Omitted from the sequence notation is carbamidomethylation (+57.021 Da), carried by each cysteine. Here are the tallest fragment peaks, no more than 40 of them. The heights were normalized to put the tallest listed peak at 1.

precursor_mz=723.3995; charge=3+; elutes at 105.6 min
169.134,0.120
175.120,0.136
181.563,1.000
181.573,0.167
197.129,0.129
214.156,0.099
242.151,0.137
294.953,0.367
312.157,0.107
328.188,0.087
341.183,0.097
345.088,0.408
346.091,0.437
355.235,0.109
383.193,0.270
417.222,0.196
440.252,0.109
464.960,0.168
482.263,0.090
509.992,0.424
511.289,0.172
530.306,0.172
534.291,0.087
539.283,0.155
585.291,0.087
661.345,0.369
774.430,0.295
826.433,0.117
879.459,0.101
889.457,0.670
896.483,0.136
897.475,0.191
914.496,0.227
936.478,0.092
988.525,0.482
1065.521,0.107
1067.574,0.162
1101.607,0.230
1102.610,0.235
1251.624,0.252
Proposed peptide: QLASPESIAK(+42.01)LVDIMINQR (99%)
Modifications: acetylation on K10
Calculated mass: 2167.1671 Da
Precursor error: +4.4 ppm
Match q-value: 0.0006
Precursor neutral mass: 2167.177 Da
Residues whose order the peaks leave open: Q1-L2, A3-I8, N17-Q18
Ion assignments: 175.120 is y1, 214.156 is a2, 242.151 is b2, 328.188 is internal LVD, 355.235 is internal IAK(+42.01), 383.193 is b4-NH3, 417.222 is y3, 530.306 is y4, 534.291 is b10++, 661.345 is y5, 774.430 is y6, 826.433 is b8, 879.459 is b9-H2O, 889.457 is y7, 897.475 is b9, 988.525 is y8, 1067.574 is b10, 1101.607 is y9, 1102.610 is y9 iso1

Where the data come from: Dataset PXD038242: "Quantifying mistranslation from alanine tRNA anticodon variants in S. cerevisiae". Taxon: Saccharomyces cerevisiae. The sample: material: cells; medium: medium lacking leucine and uracil. Proteins were digested with trypsin. The fragmentation method was HCD, and the measurements were made on Orbitrap Eclipse.